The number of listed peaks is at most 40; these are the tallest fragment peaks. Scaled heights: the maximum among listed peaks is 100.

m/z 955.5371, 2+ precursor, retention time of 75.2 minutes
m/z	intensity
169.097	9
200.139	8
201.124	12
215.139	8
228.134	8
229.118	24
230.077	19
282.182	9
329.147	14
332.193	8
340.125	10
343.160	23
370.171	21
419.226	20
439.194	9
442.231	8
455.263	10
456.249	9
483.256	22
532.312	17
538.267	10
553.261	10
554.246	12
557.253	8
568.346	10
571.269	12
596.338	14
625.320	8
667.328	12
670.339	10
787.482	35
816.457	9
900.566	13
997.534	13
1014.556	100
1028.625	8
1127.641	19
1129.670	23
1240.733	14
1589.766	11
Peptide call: VEVDNILIPTGNILSNAK, probability 99%
Bonds covered: 9 of 17 | Protein's organism: Madurella mycetomatis | Observed mass: 1909.060 Da | Stretches of unproven order: V1-E2, V3-N5, P9-T10, G11-I13, N16-K18
Fragment matches:
332.193	y3
419.226	y4
532.312	y5
816.457	y8
1014.556	y10
1127.641	y11
1240.733	y12
229.118	b2
557.253	b5
670.339	b6
200.139	y2-H2O
997.534	y10-NH3
201.124	a2
228.134	internal NI
230.077	internal DN
329.147	internal VDN
343.160	internal DNI
370.171	internal PTGN
442.231	internal VDNI
483.256	internal PTGNI
596.338	internal PTGNIL

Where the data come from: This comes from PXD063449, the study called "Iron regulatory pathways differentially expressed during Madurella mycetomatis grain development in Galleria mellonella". This sample is of Madurella mycetomatis origin. Sample conditions: strain: MM55; material: mycelia; treatment: iron limitation; time: 7 days; medium: iron-deplete yeast nitrogen base with glucose and glutamine, pH 6.5; extract: SDS lysate, FASP tryptic digest. The proteins underwent trypsin digestion. These are HCD spectra acquired on Q Exactive.